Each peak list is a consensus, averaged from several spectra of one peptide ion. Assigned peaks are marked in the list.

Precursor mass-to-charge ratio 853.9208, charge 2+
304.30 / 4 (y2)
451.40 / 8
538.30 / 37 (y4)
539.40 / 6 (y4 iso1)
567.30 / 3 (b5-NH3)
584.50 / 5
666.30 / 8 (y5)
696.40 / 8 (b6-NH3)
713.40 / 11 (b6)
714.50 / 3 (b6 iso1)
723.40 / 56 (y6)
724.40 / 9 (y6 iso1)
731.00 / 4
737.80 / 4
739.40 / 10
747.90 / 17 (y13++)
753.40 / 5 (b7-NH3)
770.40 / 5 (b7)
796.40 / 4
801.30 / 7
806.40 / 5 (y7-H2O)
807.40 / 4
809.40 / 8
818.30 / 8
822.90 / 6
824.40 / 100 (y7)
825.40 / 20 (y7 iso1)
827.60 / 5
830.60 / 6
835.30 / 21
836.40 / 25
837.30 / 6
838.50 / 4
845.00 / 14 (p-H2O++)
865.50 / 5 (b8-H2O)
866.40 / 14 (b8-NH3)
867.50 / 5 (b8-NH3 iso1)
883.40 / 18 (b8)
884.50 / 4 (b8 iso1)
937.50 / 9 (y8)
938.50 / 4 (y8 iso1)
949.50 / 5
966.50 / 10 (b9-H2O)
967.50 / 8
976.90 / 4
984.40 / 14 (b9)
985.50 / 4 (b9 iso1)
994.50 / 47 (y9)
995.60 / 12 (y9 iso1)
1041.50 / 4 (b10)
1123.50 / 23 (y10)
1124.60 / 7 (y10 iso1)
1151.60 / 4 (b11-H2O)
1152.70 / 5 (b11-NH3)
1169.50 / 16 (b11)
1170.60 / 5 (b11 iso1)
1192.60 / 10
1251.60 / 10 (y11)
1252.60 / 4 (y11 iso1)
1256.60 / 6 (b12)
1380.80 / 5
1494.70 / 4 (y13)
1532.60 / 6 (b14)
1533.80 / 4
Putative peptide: VINEQEGITGQSFER
Probability correct: 0.99
Runners-up: none found
PTMs: none
Monoisotopic mass: 1705.8271 Da
Protein match: SAGA complex/transcription factor TFIID complex subunit Taf5 (taf5, O13282)
Species: Schizosaccharomyces pombe
Residues the ladder does not order: V1-I2, N3-E4

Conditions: Species of origin: Schizosaccharomyces pombe. Which fragmentation method? CID. Fragment tolerance: 0.5 m/z.